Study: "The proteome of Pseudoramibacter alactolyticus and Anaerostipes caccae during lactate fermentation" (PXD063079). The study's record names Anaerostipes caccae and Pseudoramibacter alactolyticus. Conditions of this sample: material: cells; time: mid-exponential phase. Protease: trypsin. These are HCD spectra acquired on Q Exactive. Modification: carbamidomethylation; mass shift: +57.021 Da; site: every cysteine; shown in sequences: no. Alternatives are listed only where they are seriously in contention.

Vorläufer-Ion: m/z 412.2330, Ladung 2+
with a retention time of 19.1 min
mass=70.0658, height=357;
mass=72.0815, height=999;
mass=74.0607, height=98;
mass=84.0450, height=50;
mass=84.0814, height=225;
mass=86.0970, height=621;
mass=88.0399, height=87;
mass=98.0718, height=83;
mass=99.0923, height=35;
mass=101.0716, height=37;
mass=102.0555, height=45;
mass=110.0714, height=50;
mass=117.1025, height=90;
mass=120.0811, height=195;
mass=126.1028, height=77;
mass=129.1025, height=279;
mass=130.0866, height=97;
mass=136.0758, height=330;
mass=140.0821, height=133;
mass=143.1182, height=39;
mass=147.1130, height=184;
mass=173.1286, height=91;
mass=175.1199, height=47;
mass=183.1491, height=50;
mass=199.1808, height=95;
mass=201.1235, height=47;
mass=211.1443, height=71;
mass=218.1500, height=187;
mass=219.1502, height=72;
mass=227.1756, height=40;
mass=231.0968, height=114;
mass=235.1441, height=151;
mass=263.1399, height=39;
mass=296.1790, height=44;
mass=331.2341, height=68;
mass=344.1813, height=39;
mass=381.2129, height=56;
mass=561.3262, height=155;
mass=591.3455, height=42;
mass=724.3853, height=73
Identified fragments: 72.0815 -> immonium V, 74.0607 -> immonium T, 84.0450 -> immonium E-H2O, 84.0814 -> immonium K-NH3, 86.0970 -> immonium L/I, 102.0555 -> immonium E, 129.1025 -> y1-H2O, 130.0866 -> y1-NH3, 136.0758 -> immonium Y, 147.1130 -> y1, 201.1235 -> y2-NH3, 218.1500 -> y2, 231.0968 -> internal-ET, 235.1441 -> a2, 263.1399 -> b2, 331.2341 -> y3, 344.1813 -> internal-ETL, 561.3262 -> y5, 724.3853 -> y6
Likeliest peptide: VYETLAK
Posterior probability: 98%
Close rivals: none in contention
Calculated monoisotopic mass: 822.4487 Da
Mass error: +3.3 ppm
Intensity explained: 68%
Bond coverage: 5 of 6
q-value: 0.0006
Taxon: Anaerostipes caccae
Precursor neutral mass: 822.451 Da